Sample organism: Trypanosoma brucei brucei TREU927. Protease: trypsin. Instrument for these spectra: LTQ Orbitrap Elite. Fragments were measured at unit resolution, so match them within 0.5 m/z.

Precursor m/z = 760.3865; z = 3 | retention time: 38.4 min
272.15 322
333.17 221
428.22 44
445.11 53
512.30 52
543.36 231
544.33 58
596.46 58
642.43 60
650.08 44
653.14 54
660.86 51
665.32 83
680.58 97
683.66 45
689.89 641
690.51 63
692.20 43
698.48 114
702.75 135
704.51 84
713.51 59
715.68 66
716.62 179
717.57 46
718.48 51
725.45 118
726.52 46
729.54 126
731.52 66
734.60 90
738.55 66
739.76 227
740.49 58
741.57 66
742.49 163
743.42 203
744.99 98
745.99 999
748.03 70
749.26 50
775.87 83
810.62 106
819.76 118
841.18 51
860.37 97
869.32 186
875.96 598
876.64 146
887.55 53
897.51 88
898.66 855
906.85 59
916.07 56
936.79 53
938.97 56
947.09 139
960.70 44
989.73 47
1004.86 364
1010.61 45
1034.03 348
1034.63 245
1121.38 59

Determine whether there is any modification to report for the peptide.
No modification to report.

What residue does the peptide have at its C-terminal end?
R = arginine.

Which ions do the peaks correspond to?
272.15 = y2; 543.36 = y5; 544.33 = y5 M+1; 642.43 = y6; 689.89 = y20+++; 702.75 = b14++; 729.54 = y7; 741.57 = b8-H2O; 775.87 = b15++; 810.62 = b16-H2O++; 819.76 = b16++; 869.32 = b17++; 876.64 = y8; 897.51 = b18++ or y17-H2O++; 947.09 = b19++; 989.73 = y9; 1004.86 = b20++; 1034.03 = y20++

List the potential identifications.
#1 LVPSAPHGNNSSELFSVGVDPR (99%)

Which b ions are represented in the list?
b14, b15, b16, b17, b19 and b20.

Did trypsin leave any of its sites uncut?
None present.

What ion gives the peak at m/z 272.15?
m/z 272.15 is assigned as y2, that is, the last 2 residues (PR), charge 1+.

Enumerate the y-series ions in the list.
y2, y5, y6, y7, y8, y9 and y20.